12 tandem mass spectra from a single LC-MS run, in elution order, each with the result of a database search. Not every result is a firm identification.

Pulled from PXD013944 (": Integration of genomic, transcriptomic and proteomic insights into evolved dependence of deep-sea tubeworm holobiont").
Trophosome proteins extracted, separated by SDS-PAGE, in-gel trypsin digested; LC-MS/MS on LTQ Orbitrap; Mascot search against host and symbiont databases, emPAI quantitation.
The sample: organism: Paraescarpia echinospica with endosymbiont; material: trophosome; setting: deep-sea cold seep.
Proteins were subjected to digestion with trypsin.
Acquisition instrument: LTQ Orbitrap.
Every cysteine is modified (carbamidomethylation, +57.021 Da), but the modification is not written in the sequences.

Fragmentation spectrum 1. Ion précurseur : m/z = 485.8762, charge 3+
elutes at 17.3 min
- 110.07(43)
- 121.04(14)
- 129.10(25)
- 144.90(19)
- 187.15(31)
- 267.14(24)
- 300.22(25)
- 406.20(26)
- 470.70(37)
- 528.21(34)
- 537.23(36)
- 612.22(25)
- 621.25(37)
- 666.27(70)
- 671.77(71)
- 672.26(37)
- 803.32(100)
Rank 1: ITADDHHEMCAR
Confidence in the match: very high, 99%
Formula: C57H90N20O21S2
Calculated monoisotopic mass: 1454.6031 Da
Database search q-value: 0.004
Fragment ions:
mz,ion
537.23,y4
666.27,y5
803.32,y6
470.70,y7^2+
528.21,y8^2+
621.25,y10^2+
671.77,y11^2+
187.15,a2
110.07,imm(H)

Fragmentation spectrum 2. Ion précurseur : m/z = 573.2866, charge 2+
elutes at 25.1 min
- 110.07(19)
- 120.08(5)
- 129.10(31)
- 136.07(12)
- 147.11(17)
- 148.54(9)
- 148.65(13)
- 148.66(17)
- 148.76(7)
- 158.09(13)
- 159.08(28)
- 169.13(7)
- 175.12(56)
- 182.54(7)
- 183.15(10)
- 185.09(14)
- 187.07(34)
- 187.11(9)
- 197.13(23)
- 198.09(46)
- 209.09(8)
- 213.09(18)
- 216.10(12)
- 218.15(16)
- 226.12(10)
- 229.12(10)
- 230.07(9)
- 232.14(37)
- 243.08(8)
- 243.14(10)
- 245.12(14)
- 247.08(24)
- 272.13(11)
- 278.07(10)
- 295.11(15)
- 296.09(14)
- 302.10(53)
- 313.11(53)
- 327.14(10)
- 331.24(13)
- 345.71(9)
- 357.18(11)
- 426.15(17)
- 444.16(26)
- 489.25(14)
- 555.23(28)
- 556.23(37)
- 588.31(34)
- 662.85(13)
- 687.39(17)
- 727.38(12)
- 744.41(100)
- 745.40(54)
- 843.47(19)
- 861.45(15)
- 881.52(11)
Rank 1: DADVGVVEANR with an M+1 precursor
Confidence in the match: very high, 99%
Formula: C46H77N15O19
Calculated monoisotopic mass: 1143.5520 Da
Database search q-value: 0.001
Fragment ions:
mz,ion
175.12,y1
489.25,y4
588.31,y5
687.39,y6
744.41,y7
843.47,y8
187.07,b2
302.10,b3
158.09,y1-NH3
727.38,y7-NH3
159.08,a2

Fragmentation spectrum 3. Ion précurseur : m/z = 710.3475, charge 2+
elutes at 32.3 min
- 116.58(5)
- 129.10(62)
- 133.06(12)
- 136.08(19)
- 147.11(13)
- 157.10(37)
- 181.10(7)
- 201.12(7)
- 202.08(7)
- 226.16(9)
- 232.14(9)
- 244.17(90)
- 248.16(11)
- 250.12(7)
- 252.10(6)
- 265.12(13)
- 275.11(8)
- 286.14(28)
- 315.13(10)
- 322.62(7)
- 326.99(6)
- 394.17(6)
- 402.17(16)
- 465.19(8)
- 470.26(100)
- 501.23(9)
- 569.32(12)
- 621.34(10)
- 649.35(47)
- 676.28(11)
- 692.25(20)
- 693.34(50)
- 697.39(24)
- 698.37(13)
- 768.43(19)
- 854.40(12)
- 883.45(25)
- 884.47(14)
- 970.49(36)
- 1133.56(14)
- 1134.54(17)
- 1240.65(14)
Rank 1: GVEYSDAGAVPEPK with an M+1 precursor
Confidence in the match: very high, 99%
Formula: C62H95N15O23
Calculated monoisotopic mass: 1417.6725 Da
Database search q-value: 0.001
Fragment ions:
mz,ion
147.11,y1
244.17,y2
470.26,y4
697.39,y7
768.43,y8
883.45,y9
970.49,y10
1133.56,y11
157.10,b2
286.14,b3
226.16,y2-H2O
129.10,a2
315.13,internal DAGA
136.08,imm(Y)

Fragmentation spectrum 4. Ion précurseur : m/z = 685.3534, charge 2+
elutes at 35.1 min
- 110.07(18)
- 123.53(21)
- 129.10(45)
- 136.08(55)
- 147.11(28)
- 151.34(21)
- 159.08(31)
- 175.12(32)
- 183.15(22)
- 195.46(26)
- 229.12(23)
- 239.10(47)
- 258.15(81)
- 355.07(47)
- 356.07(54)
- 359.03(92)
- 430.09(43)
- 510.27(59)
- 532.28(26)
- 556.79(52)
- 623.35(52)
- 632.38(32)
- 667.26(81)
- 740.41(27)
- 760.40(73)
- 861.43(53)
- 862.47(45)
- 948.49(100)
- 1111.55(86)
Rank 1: TGVYSTHLFTSR with an M+1 precursor
Confidence in the match: very high, 99%
Formula: C61H93N17O19
Calculated monoisotopic mass: 1367.6834 Da
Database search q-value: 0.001
Fragment ions:
mz,ion
175.12,y1
510.27,y4
623.35,y5
760.40,y6
948.49,y8
1111.55,y9
159.08,b2
258.15,b3
110.07,imm(H)
136.08,imm(Y)

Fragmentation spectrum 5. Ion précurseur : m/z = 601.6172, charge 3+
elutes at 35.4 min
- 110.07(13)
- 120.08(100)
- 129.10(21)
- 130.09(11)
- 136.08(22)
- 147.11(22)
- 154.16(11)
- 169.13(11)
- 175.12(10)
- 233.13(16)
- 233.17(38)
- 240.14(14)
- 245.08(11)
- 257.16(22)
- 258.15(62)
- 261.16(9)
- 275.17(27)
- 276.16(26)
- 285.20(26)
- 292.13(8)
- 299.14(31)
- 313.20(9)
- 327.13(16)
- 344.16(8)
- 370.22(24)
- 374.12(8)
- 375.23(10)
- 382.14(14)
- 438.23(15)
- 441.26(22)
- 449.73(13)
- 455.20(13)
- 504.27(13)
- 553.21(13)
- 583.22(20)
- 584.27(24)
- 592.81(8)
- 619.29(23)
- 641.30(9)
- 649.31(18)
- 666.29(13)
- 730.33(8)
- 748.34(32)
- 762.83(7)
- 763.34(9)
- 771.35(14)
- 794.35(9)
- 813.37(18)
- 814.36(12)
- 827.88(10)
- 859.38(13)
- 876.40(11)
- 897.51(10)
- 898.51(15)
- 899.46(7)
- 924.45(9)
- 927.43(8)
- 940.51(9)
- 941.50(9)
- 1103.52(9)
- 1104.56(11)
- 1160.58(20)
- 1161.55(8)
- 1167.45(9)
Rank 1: FLDEHGNLQEDEVEK with an M+1 precursor
Confidence in the match: very high, 99%
Formula: C77H116N20O30
Calculated monoisotopic mass: 1800.8166 Da
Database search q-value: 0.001
Fragment ions:
mz,ion
147.11,y1
276.16,y2
375.23,y3
504.27,y4
619.29,y5
748.34,y6
876.40,y7
1103.52,y9
649.31,y11^2+
771.35,y13^2+
827.88,y14^2+
261.16,b2
813.37,b7
129.10,y1-H2O
130.09,y1-NH3
258.15,y2-H2O
730.33,y6-H2O
859.38,y7-NH3
762.83,y13-NH3^2+
245.08,internal DE
110.07,imm(H)
120.08,imm(F)
763.34,y13-NH3^2+ iso1

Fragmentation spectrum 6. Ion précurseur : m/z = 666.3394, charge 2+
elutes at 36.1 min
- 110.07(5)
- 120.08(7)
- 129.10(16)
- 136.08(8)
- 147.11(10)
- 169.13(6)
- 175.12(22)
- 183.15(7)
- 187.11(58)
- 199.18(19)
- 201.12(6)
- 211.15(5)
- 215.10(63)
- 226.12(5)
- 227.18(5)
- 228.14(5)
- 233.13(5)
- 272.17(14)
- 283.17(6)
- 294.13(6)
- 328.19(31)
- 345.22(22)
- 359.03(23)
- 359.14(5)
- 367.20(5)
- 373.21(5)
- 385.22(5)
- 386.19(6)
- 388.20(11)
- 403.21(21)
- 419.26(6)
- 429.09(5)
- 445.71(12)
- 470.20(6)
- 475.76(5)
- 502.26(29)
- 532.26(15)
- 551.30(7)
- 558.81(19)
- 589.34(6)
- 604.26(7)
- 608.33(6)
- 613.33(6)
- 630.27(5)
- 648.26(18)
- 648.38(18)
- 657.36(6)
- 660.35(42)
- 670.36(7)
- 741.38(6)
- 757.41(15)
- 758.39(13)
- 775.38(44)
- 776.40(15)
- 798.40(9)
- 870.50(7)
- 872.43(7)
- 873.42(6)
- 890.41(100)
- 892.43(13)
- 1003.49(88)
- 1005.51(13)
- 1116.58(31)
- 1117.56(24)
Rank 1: DVIIDDKEMPR with an M+1 precursor
Confidence in the match: very high, 99%
Formula: C56H95N15O20S
Calculated monoisotopic mass: 1329.6599 Da
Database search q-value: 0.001
Fragment ions:
mz,ion
175.12,y1
272.17,y2
403.21,y3
532.26,y4
660.35,y5
775.38,y6
388.20,y6^2+
890.41,y7
445.71,y7^2+
1003.49,y8
502.26,y8^2+
1116.58,y9
608.33,y10^2+
215.10,b2
328.19,b3
386.19,y3-NH3
187.11,a2
199.18,internal II-CO
227.18,internal II

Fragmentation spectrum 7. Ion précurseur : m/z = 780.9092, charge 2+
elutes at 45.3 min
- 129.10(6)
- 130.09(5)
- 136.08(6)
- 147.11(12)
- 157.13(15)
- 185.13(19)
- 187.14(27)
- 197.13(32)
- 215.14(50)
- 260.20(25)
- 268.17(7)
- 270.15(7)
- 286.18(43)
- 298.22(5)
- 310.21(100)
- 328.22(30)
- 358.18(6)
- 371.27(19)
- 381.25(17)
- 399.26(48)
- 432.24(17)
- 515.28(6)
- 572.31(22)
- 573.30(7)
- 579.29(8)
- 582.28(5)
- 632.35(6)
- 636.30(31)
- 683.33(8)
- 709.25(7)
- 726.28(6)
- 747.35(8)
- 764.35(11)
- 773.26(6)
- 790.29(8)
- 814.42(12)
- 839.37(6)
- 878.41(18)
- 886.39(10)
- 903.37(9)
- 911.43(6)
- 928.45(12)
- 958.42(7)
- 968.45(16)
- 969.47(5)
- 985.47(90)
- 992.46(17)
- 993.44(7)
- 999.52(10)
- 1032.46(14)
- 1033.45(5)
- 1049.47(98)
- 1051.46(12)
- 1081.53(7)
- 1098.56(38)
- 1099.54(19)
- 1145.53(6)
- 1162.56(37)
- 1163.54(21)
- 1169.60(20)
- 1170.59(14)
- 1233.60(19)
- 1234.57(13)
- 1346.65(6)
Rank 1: LTLAIGNNQGM[Oxidation]GDIK
Confidence in the match: very high, 99%
Formula: C65H113N19O23S
Calculated monoisotopic mass: 1559.7977 Da
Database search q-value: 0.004
Fragment ions:
mz,ion
147.11,y1
260.20,y2
432.24,y4
579.29,y5
636.30,y6
764.35,y7
878.41,y8
992.46,y9
1049.47,y10
1162.56,y11
1233.60,y12
1346.65,y13
215.14,b2
328.22,b3
399.26,b4
129.10,y1-H2O
130.09,y1-NH3
515.28,y5-CH4SO
572.31,y6-CH4SO
928.45,y9-CH4SO
985.47,y10-CH4SO
1098.56,y11-CH4SO
1145.53,y11-NH3
1169.60,y12-CH4SO
197.13,b2-H2O
310.21,b3-H2O
381.25,b4-H2O
187.14,a2
371.27,a4
157.13,internal LA-CO
185.13,internal LA
268.17,internal TLA-H2O
286.18,internal TLA

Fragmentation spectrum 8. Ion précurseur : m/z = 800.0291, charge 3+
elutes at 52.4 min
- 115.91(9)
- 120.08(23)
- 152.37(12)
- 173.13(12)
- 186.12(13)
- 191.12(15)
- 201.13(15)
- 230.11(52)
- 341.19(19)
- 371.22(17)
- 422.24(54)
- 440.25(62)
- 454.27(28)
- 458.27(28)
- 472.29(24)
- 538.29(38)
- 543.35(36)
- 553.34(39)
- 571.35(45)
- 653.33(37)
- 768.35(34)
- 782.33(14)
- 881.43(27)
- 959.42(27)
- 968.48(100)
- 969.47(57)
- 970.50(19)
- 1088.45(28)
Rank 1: FASTHNEGDEQNVSLDDYLSR with an M+1 precursor
Confidence in the match: high, 90%
Formula: C100H149N29O40
Calculated monoisotopic mass: 2396.0517 Da
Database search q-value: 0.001
Fragment ions:
mz,ion
538.29,y4
653.33,y5
768.35,y6
881.43,y7
968.48,y8
1088.45,b10
191.12,a2
120.08,imm(F)

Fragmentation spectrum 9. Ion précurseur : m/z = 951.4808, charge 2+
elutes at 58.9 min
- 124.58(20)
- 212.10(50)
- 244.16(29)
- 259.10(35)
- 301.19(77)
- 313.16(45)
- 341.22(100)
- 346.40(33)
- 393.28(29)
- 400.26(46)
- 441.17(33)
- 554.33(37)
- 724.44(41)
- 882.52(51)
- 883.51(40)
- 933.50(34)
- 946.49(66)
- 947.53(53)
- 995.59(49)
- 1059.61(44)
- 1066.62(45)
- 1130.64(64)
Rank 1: EAGNSPNTALSAAVAM[Oxidation]VGPK with an M+1 precursor
Confidence in the match: moderate, 80%
Fragment ions:
mz,ion
244.16,y2
301.19,y3
400.26,y4
946.49,y10
1130.64,y12
554.33,y6-CH4SO
724.44,y8-CH4SO
995.59,y11-CH4SO
1066.62,y12-CH4SO
441.17,b5-H2O
259.10,internal GNS

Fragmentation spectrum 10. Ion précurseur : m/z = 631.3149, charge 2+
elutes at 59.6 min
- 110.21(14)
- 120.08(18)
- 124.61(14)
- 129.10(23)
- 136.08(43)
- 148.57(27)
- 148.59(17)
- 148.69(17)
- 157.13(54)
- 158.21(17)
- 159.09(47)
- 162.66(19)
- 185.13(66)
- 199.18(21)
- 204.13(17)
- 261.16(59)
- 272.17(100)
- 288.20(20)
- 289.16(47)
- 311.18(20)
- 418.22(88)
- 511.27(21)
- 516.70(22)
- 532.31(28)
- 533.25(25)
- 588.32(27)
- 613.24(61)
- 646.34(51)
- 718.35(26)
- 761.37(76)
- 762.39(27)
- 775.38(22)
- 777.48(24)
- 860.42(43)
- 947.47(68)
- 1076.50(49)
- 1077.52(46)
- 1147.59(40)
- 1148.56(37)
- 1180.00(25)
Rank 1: LAESVDLDGWR with an M+1 precursor
Confidence in the match: very high, 99%
Formula: C55H85N15O19
Calculated monoisotopic mass: 1259.6146 Da
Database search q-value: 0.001
Fragment ions:
mz,ion
418.22,y3
533.25,y4
646.34,y5
761.37,y6
860.42,y7
947.47,y8
1076.50,y9
185.13,b2
157.13,a2
159.09,imm(W)

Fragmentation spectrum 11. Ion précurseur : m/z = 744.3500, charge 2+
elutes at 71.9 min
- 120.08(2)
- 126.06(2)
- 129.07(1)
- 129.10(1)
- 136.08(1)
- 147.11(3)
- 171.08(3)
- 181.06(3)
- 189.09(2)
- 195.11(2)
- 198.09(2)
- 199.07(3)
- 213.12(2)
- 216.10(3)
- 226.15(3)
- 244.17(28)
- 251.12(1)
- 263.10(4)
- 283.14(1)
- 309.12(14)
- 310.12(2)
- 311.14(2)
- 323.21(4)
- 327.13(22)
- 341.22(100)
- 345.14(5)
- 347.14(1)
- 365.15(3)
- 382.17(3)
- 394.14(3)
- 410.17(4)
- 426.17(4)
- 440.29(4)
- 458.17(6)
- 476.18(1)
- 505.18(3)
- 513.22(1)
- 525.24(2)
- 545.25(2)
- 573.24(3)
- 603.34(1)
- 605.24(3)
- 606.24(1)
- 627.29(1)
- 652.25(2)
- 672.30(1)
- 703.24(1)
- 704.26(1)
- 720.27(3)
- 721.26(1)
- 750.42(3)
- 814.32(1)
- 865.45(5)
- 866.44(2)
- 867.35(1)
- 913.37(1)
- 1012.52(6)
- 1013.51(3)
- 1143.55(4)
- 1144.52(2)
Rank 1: QSQ[Deamidated]MFDFYVPPK
Confidence in the match: high, 90%
Also possible: Q[Deamidated]SQMFDFYVPPK (very low, 5%)
Too few site-determining ions to place the modification firmly.
Formula: C70H98N14O20S
Calculated monoisotopic mass: 1486.6803 Da
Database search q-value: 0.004
Fragment ions (top candidate):
mz,ion
147.11,y1
244.17,y2
341.22,y3
440.29,y4
750.42,y6
865.45,y7
1012.52,y8
1143.55,y9
216.10,b2
345.14,b3
476.18,b4
129.10,y1-H2O
226.15,y2-H2O
323.21,y3-H2O
198.09,b2-H2O
199.07,b2-NH3
327.13,b3-H2O
458.17,b4-H2O
605.24,b5-H2O
720.27,b6-H2O
195.11,internal PP
263.10,internal FD
394.14,internal MFD
410.17,internal FDF
426.17,internal DFY
525.24,internal DFYV
573.24,internal FDFY
120.08,imm(F)
136.08,imm(Y)

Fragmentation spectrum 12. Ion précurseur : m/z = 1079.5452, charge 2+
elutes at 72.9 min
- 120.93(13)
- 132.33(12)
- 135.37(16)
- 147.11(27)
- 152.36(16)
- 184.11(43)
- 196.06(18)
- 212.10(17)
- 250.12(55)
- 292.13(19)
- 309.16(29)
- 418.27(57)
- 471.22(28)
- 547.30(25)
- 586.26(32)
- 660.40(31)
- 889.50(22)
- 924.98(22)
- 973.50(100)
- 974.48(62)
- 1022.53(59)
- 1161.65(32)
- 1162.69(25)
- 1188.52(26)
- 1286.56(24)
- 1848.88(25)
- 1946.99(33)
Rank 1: NPPPFEDQAATTEVLETGIK with an M+1 precursor
Confidence in the match: high, 90%
Formula: C95H149N23O34
Calculated monoisotopic mass: 2156.0637 Da
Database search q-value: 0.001
Fragment ions:
mz,ion
147.11,y1
418.27,y4
547.30,y5
660.40,y6
1161.65,y11
924.98,y17^2+
973.50,y18^2+
212.10,b2
309.16,b3
292.13,b3-NH3
184.11,a2
586.26,internal PPFED